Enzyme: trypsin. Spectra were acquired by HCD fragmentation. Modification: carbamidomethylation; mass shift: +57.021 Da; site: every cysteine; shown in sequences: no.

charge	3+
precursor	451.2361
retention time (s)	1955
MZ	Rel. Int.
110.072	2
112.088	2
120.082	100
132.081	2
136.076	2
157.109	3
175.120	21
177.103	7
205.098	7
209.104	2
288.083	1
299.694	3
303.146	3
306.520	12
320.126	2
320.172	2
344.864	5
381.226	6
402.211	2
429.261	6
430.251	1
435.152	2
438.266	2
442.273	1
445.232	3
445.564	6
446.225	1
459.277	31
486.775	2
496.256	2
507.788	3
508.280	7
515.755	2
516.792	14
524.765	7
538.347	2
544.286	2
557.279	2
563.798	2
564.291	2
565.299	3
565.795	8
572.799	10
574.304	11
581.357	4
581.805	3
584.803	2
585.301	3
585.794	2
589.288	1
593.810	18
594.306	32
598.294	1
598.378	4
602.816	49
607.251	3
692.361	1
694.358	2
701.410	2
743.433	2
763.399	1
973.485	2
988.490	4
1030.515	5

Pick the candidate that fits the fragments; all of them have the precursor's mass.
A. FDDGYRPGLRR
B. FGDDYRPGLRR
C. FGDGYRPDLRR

Best fit: B

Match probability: 99%
Peak assignments: [(112.088, "imm R-NH3"), (120.082, "imm F"), (136.076, "imm Y"), (157.109, "y1-H2O"), (175.120, "y1"), (177.103, "a2"), (205.098, "b2"), (288.083, "internal-GDD"), (299.694, "y5^2"), (320.126, "b3"), (320.172, "internal-YR"), (344.864, "y8^3"), (402.211, "y10^3"), (435.152, "b4"), (445.232, "parent-H2O^3"), (445.564, "parent-NH3^3"), (459.277, "y7^2"), (507.788, "y8-H2O^2"), (508.280, "y8-NH3^2"), (516.792, "y8^2"), (565.299, "y9-H2O^2"), (565.795, "y9-NH3^2"), (574.304, "y9^2"), (581.357, "y5-NH3"), (589.288, "b10^2"), (593.810, "y10-H2O^2"), (594.306, "y10-NH3^2"), (598.378, "y5"), (602.816, "y10^2")]